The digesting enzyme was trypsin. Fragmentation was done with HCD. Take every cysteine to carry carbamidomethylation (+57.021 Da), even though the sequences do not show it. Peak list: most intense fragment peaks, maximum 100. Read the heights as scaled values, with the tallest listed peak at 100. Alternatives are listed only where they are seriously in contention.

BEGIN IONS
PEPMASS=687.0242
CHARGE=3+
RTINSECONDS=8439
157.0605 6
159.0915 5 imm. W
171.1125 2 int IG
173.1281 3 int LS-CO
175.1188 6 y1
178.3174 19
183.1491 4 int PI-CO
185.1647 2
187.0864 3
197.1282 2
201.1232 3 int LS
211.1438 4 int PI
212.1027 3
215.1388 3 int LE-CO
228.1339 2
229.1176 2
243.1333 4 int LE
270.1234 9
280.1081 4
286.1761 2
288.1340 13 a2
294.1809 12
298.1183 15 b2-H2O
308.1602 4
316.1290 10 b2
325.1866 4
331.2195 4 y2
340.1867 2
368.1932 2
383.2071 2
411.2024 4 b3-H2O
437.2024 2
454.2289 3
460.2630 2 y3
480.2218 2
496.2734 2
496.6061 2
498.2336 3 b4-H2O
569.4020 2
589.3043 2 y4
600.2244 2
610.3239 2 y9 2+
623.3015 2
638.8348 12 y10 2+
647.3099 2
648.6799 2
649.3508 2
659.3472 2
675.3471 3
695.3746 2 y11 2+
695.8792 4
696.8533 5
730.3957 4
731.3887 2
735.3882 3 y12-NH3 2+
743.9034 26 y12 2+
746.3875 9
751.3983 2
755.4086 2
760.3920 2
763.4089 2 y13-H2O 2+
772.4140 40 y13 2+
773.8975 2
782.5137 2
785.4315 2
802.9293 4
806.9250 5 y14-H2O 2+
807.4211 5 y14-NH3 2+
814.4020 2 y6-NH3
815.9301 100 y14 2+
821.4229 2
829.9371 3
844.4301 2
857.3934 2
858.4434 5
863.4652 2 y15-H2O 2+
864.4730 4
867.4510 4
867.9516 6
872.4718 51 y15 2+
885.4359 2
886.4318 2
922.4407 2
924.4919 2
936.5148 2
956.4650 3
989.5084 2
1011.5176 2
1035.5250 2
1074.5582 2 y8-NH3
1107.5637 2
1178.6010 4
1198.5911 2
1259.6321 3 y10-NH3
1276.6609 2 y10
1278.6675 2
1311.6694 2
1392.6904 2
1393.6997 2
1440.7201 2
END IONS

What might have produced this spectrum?
EWLSGPIGQFLLEEERR
P(correct): 99%
Probably mixed in: NPLELVDVADQLKDVDFK [z=3] - b2 = 212.1027, y2 = 294.1809, b3 = 325.1866, b4 = 454.2289, y5 = 623.3015, y6 = 751.3983, y9 = 1107.5637, y10 = 1178.6010, y12 = 1392.6904